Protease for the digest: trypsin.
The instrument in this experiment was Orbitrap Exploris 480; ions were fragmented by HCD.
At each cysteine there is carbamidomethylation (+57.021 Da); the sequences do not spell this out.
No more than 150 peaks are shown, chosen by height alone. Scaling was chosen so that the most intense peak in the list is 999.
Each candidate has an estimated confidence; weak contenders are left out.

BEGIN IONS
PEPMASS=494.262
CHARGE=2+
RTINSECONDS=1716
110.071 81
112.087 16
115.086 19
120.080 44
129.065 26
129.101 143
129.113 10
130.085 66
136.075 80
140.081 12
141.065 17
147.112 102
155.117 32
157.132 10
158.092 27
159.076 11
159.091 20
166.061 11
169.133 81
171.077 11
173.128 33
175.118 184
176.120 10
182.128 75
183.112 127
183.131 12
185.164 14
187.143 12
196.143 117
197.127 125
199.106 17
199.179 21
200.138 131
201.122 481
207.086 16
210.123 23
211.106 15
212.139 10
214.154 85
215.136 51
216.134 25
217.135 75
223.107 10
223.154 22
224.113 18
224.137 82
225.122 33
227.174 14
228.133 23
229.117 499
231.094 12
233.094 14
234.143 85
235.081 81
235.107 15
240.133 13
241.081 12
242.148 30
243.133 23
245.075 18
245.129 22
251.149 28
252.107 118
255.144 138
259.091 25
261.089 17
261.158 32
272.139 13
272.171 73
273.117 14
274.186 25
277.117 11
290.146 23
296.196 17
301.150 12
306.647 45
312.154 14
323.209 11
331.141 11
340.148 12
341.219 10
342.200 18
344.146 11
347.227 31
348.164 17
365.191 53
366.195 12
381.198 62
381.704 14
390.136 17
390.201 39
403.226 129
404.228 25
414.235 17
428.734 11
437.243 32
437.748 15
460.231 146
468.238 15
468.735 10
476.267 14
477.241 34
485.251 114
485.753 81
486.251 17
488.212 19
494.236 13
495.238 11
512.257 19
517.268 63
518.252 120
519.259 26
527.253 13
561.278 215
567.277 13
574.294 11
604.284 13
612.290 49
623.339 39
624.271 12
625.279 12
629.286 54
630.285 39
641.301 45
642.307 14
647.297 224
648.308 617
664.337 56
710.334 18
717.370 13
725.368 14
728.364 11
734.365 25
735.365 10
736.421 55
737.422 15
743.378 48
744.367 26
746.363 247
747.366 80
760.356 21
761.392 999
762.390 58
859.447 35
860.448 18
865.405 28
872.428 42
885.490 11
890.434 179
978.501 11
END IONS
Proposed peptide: NHLFEISK (prob. 0.90)
Modifications: none
Peak identities:
  147.112 y(1)
  234.143 y(2)
  347.227 y(3)
  476.267 y(4)
  623.339 y(5)
  736.421 y(6)
  437.243 y(7)++
  252.107 b(2)
  365.191 b(3)
  512.257 b(4)
  641.301 b(5)
  129.101 y(1)-H2O
  130.085 y(1)-NH3
  216.134 y(2)-H2O
  428.734 y(7)-NH3++
  235.081 b(2)-NH3
  348.164 b(3)-NH3
  624.271 b(5)-NH3
  224.113 a(2)
  110.071 imm(H)
  120.080 imm(F)
  366.195 b(3) M+1
  437.748 y(7)++ M+1
  642.307 b(5) M+1
  737.422 y(6) M+1
Probably co-isolated: VELSTGMPR (2+), giving y(1) 175.118, b(2) 229.117, y(2) 272.171, b(3) 342.200, y(4) 460.231, y(5) 561.278, y(6) 648.308, y(7) 761.392, y(8) 890.434